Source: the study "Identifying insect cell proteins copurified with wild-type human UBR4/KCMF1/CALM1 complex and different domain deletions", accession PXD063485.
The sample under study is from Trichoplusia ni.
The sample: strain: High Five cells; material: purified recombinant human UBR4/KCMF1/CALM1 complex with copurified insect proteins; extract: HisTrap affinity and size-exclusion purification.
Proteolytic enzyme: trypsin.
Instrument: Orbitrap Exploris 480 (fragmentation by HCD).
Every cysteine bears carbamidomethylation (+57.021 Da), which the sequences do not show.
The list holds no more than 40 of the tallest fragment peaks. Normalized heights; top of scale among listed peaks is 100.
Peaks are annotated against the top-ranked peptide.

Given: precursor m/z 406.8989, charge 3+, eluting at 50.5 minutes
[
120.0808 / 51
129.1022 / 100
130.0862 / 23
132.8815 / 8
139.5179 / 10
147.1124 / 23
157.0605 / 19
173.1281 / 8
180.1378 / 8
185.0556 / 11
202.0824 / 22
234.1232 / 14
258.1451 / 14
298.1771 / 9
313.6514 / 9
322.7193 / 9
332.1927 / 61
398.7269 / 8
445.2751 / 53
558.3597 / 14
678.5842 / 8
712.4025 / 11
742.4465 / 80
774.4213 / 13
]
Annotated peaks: 120.0808 -> F immonium, 129.1022 -> y1-H2O, 130.0862 -> y1-NH3, 147.1124 -> y1, 185.0556 -> b2-NH3, 202.0824 -> b2, 258.1451 -> y2-NH3, 298.1771 -> internal PSL, 332.1927 -> y3, 445.2751 -> y4, 558.3597 -> y5, 742.4465 -> y7, 774.4213 -> b7
First choice: SNFKPSLLGQK
Confidence: 99%
Modifications: none | Precursor mass error: -1.6 ppm | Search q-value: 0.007 | Protein match: AP-2 complex subunit mu (LOC113498602, A0A7E5W2J0) | Neutral mass: 1217.675 Da | Order not fixed by the main ion series: S1-N2, F3-K4, P5-S6, G9-Q10